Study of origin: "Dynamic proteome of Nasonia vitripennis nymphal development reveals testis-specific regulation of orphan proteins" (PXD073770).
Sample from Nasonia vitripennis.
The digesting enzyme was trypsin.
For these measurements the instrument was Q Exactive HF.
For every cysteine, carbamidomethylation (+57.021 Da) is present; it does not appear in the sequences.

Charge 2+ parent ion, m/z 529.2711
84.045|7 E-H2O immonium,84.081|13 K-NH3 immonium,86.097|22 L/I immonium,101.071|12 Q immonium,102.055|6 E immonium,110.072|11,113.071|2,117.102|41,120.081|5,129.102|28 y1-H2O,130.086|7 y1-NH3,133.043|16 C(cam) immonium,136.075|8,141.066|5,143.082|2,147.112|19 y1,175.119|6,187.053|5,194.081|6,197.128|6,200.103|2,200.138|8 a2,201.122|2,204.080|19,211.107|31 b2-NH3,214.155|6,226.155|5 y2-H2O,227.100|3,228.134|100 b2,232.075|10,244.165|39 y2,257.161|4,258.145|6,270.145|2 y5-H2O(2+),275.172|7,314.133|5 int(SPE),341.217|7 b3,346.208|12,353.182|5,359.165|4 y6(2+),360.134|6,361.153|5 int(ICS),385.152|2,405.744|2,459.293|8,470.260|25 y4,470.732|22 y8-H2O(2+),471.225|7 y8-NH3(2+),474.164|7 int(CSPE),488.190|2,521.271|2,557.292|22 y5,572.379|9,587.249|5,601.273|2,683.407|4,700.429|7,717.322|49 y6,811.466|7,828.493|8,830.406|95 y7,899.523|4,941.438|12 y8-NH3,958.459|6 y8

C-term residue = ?
Lysine, written K.

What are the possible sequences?
1. VQICSPEPK 0.99

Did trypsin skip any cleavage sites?
It has none.